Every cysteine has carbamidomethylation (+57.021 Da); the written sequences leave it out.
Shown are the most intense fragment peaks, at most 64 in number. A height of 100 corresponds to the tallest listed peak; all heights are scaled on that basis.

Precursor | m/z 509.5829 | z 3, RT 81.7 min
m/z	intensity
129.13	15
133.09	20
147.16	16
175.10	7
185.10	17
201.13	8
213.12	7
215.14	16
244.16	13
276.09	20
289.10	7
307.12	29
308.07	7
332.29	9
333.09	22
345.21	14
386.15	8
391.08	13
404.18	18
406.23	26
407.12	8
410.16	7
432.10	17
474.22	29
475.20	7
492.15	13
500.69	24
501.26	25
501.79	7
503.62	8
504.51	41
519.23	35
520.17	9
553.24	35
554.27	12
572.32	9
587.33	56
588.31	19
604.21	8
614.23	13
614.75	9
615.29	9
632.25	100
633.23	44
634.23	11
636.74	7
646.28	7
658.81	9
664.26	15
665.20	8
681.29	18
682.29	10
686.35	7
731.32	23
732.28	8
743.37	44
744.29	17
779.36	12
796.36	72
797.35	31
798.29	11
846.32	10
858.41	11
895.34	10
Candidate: KCTEIVDQFVCK
Match confidence: 99%
Chemical formula: C65H107N17O21S2
Error: -0.0 ppm
Bond coverage: 8 of 11
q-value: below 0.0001
Protein: Protein Wnt-5a (Wnt5a, P22725)
Position in protein: 369-380
Organism: Mus musculus
Measured neutral mass: 1525.727 Da
Annotated peaks: [(147.16, "y1 +K"), (307.12, "y2 +C"), (406.23, "y3 +V"), (553.24, "y4 +F"), (681.29, "y5 +Q"), (796.36, "y6 +D"), (895.34, "y7 +V"), (504.51, "y8++ +I"), (519.23, "b4"), (632.25, "b5 +I"), (731.32, "b6 +V"), (846.32, "b7 +D"), (664.26, "y5-NH3"), (779.36, "y6-NH3"), (614.23, "b5-H2O"), (503.62, "prec-H2O+++"), (407.12, "y3 M+1"), (520.17, "b4 M+1"), (554.27, "y4 M+1"), (633.23, "b5 M+1"), (665.20, "y5-NH3 M+1"), (682.29, "y5 M+1"), (732.28, "b6 M+1"), (797.35, "y6 M+1")]

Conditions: The specimen is from Mus musculus. Peptides were produced with trypsin as the protease. Instrument: Orbitrap Fusion Lumos, HCD. Expect fragment mass errors of up to 0.5 m/z.